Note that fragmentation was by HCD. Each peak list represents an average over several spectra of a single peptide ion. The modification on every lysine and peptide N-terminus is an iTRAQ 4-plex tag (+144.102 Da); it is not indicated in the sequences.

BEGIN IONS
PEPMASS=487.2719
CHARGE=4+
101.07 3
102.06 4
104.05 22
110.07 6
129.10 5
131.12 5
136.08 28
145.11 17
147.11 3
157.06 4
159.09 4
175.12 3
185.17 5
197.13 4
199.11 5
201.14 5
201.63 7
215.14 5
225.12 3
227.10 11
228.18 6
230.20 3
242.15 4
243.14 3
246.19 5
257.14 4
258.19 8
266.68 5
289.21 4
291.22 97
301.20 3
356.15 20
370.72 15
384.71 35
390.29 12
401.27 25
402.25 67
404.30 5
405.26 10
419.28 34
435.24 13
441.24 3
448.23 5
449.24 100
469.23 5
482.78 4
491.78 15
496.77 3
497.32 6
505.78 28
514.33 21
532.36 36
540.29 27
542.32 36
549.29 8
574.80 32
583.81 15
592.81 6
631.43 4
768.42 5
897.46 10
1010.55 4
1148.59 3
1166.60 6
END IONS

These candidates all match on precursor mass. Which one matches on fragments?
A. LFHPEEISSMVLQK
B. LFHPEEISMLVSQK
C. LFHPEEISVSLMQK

A = LFHPEEISSMVLQK. How many b and y ions does each candidate match? 16 for A, 12 for B and 12 for C.

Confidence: confident
Fragment matches: 449.24 b6^2; 291.22 y1; 402.25 y2-NH3; 542.32 b3; 532.36 y3; 384.71 b5^2; 419.28 y2; 505.78 b7^2; 540.29 b8-H2O^2; 401.27 y2-H2O; 104.05 Imm-M; 514.33 a3; 356.15 internal-PEE; 145.11 tag ion; 583.81 b9-H2O^2; 227.10 internal-PE; 897.46 b6; 405.26 b2; 549.29 b8^2; 258.19 b1; 201.63 y2-NH3^2; 1166.60 b9-H2O; 592.81 b9^2; 110.07 Imm-H; 215.14 internal-EI-CO; 768.42 b5; 469.23 internal-PEEI; 266.68 y3^2; 199.11 internal-PE-CO; 631.43 y4; 1010.55 b7; 102.06 Imm-E; 242.15 internal-LQ; 482.78 parent-H2O^4; 101.07 Imm-Q; 230.20 a1; 225.12 internal-EI-H2O; 496.77 b7-H2O^2; 243.14 internal-EI